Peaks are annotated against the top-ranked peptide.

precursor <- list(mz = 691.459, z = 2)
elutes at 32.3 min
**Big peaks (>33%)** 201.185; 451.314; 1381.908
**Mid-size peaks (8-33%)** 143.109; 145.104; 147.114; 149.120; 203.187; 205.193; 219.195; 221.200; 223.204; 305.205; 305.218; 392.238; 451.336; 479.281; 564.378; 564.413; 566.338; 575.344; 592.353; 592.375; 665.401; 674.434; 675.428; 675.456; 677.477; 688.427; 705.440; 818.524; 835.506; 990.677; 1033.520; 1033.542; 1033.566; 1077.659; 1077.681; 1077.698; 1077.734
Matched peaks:
451.314  y1
677.477  y3
990.677  y6
392.238  b1
479.281  b2
592.353  b3
705.440  b4
818.524  b5
1381.908  prec
Match: [iTRAQ8plex]-SSILIIK[iTRAQ8plex]
Match probability: 0.90
Other possibilities: none close
Explained intensity: 37%; Bond coverage: 6 of 6; Neutral mass: 1380.903 Da

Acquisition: The specimen is from Felis catus. Sample details: time: 7 days post-infection. The digesting enzyme was trypsin. Measured on TripleTOF 5600.